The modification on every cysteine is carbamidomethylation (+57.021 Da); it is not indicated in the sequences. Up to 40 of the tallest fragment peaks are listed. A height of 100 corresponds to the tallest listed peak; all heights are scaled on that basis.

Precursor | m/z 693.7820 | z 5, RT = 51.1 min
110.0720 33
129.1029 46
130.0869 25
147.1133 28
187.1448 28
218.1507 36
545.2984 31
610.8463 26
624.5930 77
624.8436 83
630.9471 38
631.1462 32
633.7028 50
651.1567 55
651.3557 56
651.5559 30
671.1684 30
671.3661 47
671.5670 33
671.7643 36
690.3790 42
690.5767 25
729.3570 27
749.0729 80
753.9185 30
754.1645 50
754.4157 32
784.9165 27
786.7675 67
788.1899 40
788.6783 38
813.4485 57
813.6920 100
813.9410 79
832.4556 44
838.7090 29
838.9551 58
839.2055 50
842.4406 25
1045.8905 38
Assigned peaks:
m/z 110.0720: immonium H
m/z 129.1029: y1-H2O
m/z 130.0869: y1-NH3
m/z 147.1133: y1
m/z 187.1448: a2
m/z 218.1507: y2
m/z 545.2984: b9-H2O(2+)
m/z 610.8463: b10(2+)
m/z 633.7028: y17(3+)
m/z 671.1684: y30(5+)
m/z 671.3661: y30(5+)+i
m/z 671.5670: y30(5+)+2i
m/z 671.7643: y30(5+)+3i
m/z 690.3790: prec-NH3(5+)
m/z 690.5767: prec-NH3(5+)+i
m/z 729.3570: b6
m/z 749.0729: y21(3+)
m/z 786.7675: y22(3+)
m/z 832.4556: y23(3+)
m/z 842.4406: b7
First choice: ITTHFELKHLSSGDLLRDNMLRGTEIGVLAK - probable, 90%
Modifications: none | Intensity explained: 43% | Protein: GTP:AMP phosphotransferase AK3, mitochondrial (AK3, Q9UIJ7) | Residues: 27-57 | Precursor neutral mass: 3463.874 Da

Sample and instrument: Organism(s): Homo sapiens. Digest: trypsin. Fragmentation was done with HCD.